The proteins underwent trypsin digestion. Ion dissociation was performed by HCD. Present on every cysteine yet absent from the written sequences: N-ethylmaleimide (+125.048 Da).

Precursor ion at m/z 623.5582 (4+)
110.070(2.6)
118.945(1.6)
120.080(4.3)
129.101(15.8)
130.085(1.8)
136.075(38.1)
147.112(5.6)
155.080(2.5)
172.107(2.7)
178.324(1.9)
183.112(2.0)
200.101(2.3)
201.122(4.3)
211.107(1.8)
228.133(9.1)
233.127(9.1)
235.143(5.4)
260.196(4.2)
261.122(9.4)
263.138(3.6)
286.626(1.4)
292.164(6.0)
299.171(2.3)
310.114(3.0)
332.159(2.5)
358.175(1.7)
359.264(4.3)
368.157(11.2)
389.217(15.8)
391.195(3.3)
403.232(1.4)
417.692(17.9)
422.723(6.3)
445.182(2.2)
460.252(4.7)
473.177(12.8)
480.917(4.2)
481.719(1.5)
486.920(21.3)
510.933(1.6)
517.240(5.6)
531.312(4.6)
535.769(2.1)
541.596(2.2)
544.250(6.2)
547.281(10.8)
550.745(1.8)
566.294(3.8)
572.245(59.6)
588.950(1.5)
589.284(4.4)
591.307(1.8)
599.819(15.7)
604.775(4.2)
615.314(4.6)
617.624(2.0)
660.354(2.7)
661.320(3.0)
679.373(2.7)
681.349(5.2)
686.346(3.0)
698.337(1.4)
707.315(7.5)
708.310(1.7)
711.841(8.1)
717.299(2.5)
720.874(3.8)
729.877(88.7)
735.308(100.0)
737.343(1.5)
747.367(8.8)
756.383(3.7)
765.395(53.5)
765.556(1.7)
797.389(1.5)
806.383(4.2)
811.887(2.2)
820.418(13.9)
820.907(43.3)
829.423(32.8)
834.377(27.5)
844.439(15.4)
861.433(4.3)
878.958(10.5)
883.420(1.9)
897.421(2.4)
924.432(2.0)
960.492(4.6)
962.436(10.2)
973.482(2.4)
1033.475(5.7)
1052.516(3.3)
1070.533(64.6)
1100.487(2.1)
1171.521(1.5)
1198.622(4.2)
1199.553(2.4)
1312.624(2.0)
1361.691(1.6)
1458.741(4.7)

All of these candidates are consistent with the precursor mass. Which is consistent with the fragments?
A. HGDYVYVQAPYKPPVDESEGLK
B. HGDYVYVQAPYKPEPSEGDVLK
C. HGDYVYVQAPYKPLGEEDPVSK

B, that is, HGDYVYVQAPYKPEPSEGDVLK. The matched b and y ions number 28 for A, 33 for B and 27 for C.

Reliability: 0.99
Peak labels: 147.112 y1 | 260.196 y2 | 359.264 y3 | 531.312 y5 | 660.354 y6 | 844.439 y8 | 422.723 y8^2 | 973.482 y9 | 1070.533 y10 | 535.769 y10^2 | 1198.622 y11 | 599.819 y11^2 | 1361.691 y12 | 681.349 y12^2 | 1458.741 y13 | 729.877 y13^2 | 486.920 y13^3 | 765.395 y14^2 | 829.423 y15^2 | 878.958 y16^2 | 960.492 y17^2 | 310.114 b3 | 473.177 b4 | 572.245 b5 | 286.626 b5^2 | 735.308 b6 | 368.157 b6^2 | 834.377 b7 | 417.692 b7^2 | 962.436 b8 | 481.719 b8^2 | 1033.475 b9 | 517.240 b9^2 | 129.101 y1-H2O | 130.085 y1-NH3 | 1052.516 y10-H2O | 591.307 y11-NH3^2 | 720.874 y13-H2O^2 | 756.383 y14-H2O^2 | 820.418 y15-H2O^2 | 820.907 y15-NH3^2 | 717.299 b6-H2O | 445.182 a4 | 544.250 a5 | 707.315 a6 | 806.383 a7 | 172.107 QA-CO internal | 200.101 QA internal | 228.133 VQ internal | 233.127 PY-CO internal | 235.143 YV-CO internal | 261.122 PY internal | 263.138 YV internal | 292.164 YK internal | 299.171 VQA internal | 332.159 APY internal | 389.217 PYK internal | 391.195 YVQ internal | 460.252 APYK internal | 615.314 PYKPE internal | 110.070 imm(H) | 136.075 imm(Y)